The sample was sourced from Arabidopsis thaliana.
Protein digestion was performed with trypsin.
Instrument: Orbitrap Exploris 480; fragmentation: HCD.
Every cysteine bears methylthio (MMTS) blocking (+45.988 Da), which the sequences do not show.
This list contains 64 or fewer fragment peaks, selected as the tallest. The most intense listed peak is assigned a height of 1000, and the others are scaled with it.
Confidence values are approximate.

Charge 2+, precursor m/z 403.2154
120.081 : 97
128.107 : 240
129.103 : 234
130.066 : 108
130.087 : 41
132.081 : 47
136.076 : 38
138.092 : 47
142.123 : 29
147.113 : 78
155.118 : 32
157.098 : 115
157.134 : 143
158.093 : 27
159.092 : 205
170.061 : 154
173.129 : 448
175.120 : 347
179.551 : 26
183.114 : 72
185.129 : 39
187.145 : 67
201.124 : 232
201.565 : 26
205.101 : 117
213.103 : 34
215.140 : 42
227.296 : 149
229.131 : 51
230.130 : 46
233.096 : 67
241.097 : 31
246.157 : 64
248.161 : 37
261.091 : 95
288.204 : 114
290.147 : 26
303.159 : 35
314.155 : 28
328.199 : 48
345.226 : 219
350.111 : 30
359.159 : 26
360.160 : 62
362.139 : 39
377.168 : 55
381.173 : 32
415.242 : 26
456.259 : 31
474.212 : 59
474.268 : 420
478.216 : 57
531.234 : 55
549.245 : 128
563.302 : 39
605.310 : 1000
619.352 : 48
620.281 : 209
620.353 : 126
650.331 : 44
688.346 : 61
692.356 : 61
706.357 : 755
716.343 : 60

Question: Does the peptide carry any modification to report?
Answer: Nope.

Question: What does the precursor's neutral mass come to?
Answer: 804.416 Da, the result of (m/z minus 1.00728) times 2.

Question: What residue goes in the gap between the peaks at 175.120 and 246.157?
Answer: For a gap of 71.037, the match is alanine (A), with residue mass 71.037.

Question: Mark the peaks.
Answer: 158.09 y(1)-NH3, 173.13 a(2), 175.12 y(1), 183.11 b(2)-H2O, 201.12 b(2), 205.10 int(TM-CO), 229.13 y(2)-NH3, 233.10 int(TM), 246.16 y(2), 261.09 int(ME), 303.16 y(5)^2, 314.16 b(3)-H2O, 328.20 y(3)-NH3, 345.23 y(3), 360.16 int(MEV), 362.14 int(TME), 456.26 y(4)-H2O, 474.27 y(4), 605.31 y(5), 688.35 y(6)-H2O, 706.36 y(6)

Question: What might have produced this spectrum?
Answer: VTMEVAR (prob. 99%)

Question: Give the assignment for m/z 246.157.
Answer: m/z 246.157 is identified as y(2), representing the last 2 residues (AR), charge 1+.

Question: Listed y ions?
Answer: y1, y2, y3, y4, y5 and y6.

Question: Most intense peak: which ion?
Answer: The ion y(5) gives the peak at m/z 605.310; it corresponds to the last 5 residues (MEVAR), charge 1+.